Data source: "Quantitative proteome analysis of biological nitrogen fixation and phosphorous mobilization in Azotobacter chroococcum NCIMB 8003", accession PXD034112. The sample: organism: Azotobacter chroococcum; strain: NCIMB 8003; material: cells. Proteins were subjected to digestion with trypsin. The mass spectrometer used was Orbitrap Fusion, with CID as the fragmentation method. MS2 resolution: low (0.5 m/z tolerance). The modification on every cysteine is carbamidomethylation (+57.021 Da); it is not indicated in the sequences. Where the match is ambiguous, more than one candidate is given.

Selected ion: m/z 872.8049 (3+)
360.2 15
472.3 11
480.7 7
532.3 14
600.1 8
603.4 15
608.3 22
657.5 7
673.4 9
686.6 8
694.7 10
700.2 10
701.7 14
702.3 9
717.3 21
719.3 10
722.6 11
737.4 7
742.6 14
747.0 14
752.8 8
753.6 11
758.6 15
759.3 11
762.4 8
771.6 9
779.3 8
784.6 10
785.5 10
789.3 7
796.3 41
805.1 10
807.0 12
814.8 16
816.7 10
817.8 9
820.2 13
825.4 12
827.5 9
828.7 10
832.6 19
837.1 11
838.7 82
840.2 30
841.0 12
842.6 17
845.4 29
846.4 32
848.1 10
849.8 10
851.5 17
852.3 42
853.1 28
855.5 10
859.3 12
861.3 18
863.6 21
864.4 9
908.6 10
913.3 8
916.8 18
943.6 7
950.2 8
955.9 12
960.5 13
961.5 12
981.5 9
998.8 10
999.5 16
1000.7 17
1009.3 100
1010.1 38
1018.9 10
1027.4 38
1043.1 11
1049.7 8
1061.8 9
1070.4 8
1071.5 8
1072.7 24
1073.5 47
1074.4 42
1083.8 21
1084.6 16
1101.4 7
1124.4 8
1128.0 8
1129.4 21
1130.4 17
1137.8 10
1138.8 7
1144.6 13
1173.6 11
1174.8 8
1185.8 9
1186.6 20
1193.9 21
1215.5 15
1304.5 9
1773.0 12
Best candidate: VMLQKGQQFILDAALDKNAGDANR (prob. 99%)
Precursor error: +16.8 ppm
Bond coverage: 17 of 23
Stretches of unproven order: V1-M2, G6-Q7, L11-D12, G20-D21, A22-R24
Ions assigned: {"y3": 360.2, "b4": 472.3, "y9++": 480.7, "y5": 532.3, "b5": 600.1, "y6": 603.4, "y12++": 608.3, "y7-NH3": 700.2, "b12++": 701.7, "y7": 717.3, "y14++": 722.6, "b13++": 737.4, "y21+++": 758.6, "y15++": 779.3, "y22+++": 796.3, "y8": 845.4, "y16++": 852.3, "b8": 913.3, "y17++": 916.8, "y9": 960.5, "y19++": 1009.3, "b19++": 1043.1, "y10": 1073.5, "y21-H2O++": 1128.0, "b21++": 1129.4, "y11": 1144.6, "b10": 1173.6, "b10 M+1": 1174.8, "y22++": 1193.9, "y12": 1215.5}